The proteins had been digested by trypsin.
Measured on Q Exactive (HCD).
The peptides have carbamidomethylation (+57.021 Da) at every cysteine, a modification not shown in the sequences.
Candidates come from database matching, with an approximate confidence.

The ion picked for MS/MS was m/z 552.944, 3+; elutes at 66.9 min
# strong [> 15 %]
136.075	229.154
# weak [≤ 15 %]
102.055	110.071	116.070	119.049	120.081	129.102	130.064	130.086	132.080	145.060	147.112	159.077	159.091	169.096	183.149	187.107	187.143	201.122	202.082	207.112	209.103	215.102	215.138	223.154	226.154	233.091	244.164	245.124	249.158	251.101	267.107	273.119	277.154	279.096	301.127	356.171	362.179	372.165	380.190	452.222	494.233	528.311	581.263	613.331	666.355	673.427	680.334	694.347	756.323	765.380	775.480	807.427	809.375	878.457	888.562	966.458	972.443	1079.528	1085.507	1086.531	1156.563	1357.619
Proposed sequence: YDLSNLHEIASGGAPL
Confidence: 65%
Neutral mass: 1655.810 Da
Ions assigned: immonium E = 102.06 | immonium H = 110.07 | immonium Y = 136.08 | internal SG = 145.06 | internal AS = 159.08 | internal AP = 169.10 | internal LS = 201.12 | internal SN = 202.08 | y2 = 229.15 | a2 = 251.10 | internal HE = 267.11 | internal ASGG = 273.12 | b2 = 279.10 | internal LHE-18 = 362.18 | internal LHE = 380.19 | internal SNLH = 452.22 | internal NLHE = 494.23 | b8 = 972.44 | b9 = 1085.51 | b10 = 1156.56 | b13 = 1357.62